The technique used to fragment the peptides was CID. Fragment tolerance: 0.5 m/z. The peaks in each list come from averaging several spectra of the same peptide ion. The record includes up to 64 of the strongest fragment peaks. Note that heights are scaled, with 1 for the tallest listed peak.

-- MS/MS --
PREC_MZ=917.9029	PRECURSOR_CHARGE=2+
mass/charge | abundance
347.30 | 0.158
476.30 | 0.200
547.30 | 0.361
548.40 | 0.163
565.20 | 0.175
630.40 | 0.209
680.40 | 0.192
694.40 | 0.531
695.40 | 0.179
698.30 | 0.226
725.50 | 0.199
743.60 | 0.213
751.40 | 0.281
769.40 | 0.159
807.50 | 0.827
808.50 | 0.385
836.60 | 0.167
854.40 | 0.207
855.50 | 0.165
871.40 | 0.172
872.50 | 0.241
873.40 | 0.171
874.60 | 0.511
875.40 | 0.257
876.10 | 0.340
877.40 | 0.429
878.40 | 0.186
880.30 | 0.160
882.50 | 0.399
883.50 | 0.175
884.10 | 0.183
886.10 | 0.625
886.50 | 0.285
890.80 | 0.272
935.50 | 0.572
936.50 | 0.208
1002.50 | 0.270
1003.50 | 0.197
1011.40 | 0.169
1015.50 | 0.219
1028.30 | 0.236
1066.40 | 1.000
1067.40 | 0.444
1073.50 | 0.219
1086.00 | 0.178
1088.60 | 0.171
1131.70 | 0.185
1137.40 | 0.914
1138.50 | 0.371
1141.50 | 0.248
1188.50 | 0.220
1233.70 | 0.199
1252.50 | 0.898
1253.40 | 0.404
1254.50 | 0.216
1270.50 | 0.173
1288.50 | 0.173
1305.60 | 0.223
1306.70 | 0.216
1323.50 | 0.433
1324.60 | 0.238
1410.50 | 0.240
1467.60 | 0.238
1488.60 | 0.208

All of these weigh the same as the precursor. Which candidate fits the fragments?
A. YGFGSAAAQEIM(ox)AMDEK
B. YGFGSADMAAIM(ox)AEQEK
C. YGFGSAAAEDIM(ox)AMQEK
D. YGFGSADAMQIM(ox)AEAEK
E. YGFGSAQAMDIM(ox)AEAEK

Answer: D

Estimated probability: 99%
Annotated peaks:
- y3, 347.30
- y4, 476.30
- y5, 547.30
- y5 13C, 548.40
- b6-H2O, 565.20
- y6, 694.40
- y6 13C, 695.40
- b7, 698.30
- b8-H2O, 751.40
- b8, 769.40
- y7, 807.50
- y7 13C, 808.50
- y16++, 836.60
- y8, 935.50
- y8 13C, 936.50
- b10-NH3, 1011.40
- b10, 1028.30
- y9, 1066.40
- y9 13C, 1067.40
- y10, 1137.40
- y10 13C, 1138.50
- b11, 1141.50
- y11, 1252.50
- y11 13C, 1253.40
- b12-H2O, 1270.50
- b12, 1288.50
- y12-H2O, 1305.60
- y12-H2O 13C, 1306.70
- y12, 1323.50
- y12 13C, 1324.60
- y13, 1410.50
- y14, 1467.60
- b14, 1488.60